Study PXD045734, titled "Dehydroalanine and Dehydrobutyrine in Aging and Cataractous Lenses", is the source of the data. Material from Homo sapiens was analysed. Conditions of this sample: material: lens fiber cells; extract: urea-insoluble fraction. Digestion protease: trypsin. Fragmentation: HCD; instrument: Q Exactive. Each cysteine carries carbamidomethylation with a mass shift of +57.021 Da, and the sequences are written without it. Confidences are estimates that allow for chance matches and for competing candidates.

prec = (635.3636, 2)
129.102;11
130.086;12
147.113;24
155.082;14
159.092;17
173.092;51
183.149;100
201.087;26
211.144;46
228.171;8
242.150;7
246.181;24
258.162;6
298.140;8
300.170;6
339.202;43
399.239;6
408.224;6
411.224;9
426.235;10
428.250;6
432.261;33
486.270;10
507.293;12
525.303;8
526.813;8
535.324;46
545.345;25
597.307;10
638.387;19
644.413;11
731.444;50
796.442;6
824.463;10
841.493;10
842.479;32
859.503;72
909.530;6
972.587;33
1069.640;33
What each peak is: 129.102 -> y1-H2O, 130.086 -> y1-NH3, 147.113 -> y1, 159.092 -> immonium W, 173.092 -> a2, 183.149 -> int PL-CO, 201.087 -> b2, 211.144 -> int PL, 228.171 -> y2-H2O, 242.150 -> int LQ, 246.181 -> y2, 298.140 -> b3, 300.170 -> int LW, 339.202 -> int PLQ, 399.239 -> int VLW, 411.224 -> b4, 426.235 -> int PLQS, 428.250 -> int LQSV, 432.261 -> y3, 486.270 -> int SVLW, 525.303 -> int PLQSV, 526.813 -> y9-NH3^2, 535.324 -> y9^2, 545.345 -> y4, 638.387 -> int PLQSVL, 644.413 -> y5, 731.444 -> y6, 841.493 -> y7-H2O, 842.479 -> y7-NH3, 859.503 -> y7, 972.587 -> y8, 1069.640 -> y9
Rank 1: AEPLQSVLWVK - very high, 99%
PTMs: none; Formula: C60H96N14O16; Precursor mass error: -0.2 ppm; Share of listed intensity explained: 92%; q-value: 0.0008; Protein's organism: Homo sapiens